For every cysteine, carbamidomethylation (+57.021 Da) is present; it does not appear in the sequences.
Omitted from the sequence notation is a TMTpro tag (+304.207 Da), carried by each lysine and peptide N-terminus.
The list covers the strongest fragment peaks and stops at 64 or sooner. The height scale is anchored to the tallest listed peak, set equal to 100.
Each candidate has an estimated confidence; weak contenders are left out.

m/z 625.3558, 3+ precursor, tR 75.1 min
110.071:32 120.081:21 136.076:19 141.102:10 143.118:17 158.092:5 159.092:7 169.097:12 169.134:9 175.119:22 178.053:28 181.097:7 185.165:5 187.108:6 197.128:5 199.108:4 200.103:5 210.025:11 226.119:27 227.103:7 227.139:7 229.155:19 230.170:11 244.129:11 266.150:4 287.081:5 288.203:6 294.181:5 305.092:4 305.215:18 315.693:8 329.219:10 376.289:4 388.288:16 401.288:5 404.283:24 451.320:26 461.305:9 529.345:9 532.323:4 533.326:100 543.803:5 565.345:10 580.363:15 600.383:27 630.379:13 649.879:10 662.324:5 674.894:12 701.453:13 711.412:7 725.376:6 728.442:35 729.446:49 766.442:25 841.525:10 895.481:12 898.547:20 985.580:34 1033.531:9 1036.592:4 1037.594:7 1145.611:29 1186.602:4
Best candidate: VEPVCSGLQAQILR (near certain, 99%)
Mods: only the fixed ones
Formula: C75[13C]7H141N21[15N]2O24S
Precursor mass error: +2.1 ppm
Explained intensity: 52%
Backbone bonds with an ion: 13 of 13
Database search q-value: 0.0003
Source protein: MICOS complex subunit Mic25 (Chchd6, Q91VN4)
Position in protein: 231-244
Organism: Mus musculus
Precursor neutral mass: 1873.046 Da
Order not fixed by the main ion series: none
Fragment matches:
110.071 32 unknown
120.081 21 unknown
136.076 19 unknown
141.102 10 unknown
143.118 17 unknown
158.092 5 y1-NH3
159.092 7 unknown
169.097 12 unknown
169.134 9 int. PV-CO
175.119 22 y1
178.053 28 unknown
181.097 7 unknown
185.165 5 unknown
187.108 6 unknown
197.128 5 int. PV
199.108 4 int. EP-CO
200.103 5 int. QA
210.025 11 unknown
226.119 27 unknown
227.103 7 int. EP
227.139 7 unknown
229.155 19 unknown
230.170 11 unknown
244.129 11 unknown
266.150 4 unknown
287.081 5 int. CSG-H2O
288.203 6 y2
294.181 5 unknown
305.092 4 int. CSG
305.215 18 cleaved tag
315.693 8 unknown
329.219 10 unknown
376.289 4 a1
388.288 16 unknown
401.288 5 y3
404.283 24 b1
451.320 26 unknown
461.305 9 unknown
529.345 9 y4
532.323 4 unknown
533.326 100 b2
543.803 5 unknown
565.345 10 unknown
580.363 15 unknown
600.383 27 y5
630.379 13 b3
649.879 10 unknown
662.324 5 unknown
674.894 12 unknown
701.453 13 a4
711.412 7 y6-NH3
725.376 6 unknown
728.442 35 y6
729.446 49 b4
766.442 25 unknown
841.525 10 y7
895.481 12 unknown
898.547 20 y8
985.580 34 y9
1033.531 9 b7
1036.592 4 unknown
1037.594 7 unknown
1145.611 29 y10
1186.602 4 unknown

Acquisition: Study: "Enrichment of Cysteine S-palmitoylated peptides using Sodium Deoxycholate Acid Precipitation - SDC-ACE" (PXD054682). Organisms in this study: Acyrthosiphon pisum and Mus musculus. Protease: trypsin. The fragmentation method was HCD.